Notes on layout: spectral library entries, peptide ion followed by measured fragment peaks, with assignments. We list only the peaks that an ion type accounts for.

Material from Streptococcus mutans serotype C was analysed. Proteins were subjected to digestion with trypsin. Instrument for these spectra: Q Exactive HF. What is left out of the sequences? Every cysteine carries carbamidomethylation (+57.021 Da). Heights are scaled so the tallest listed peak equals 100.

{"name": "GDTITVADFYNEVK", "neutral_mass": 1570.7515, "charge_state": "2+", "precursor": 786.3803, "masses": [120.081,129.102,136.075,147.113,171.112,187.144,215.139,244.094,246.181,256.092,274.103,369.174,489.267,652.323,799.402,914.422,985.464,1084.520,1185.568], "heights": [54,45,67,16,12,14,38,12,14,56,42,15,17,13,39,38,92,56,100], "ann": ["imm. F","y1-H2O","imm. Y","y1","int. VA","int. TI-CO","int. TI","int. NE","y2","b3-H2O","b3","b4-H2O","y4","y5","y6","y7","y8","y9","y10"]}
P(correct): 99%

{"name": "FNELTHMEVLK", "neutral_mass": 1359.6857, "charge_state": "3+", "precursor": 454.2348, "masses": [102.055,110.072,120.081,129.102,130.086,147.113,215.138,216.097,226.081,239.113,244.092,245.092,260.195,262.118,359.263,378.706,429.230,488.307,497.218,499.196,619.344,756.407,857.463,970.530], "heights": [5,8,100,16,12,16,5,4,3,3,6,4,5,3,3,4,4,3,2,3,7,7,6,2], "ann": ["imm. E","imm. H","imm. F","y1-H2O","y1-NH3","y1","int. LT","int. NE-CO","int. NE-H2O","int. TH","int. NE","b2-NH3","y2","b2","y3","y6++","y7++","y4","int. HMEV","int. THME","y5","y6","y7","y8"]}
P(correct): 99%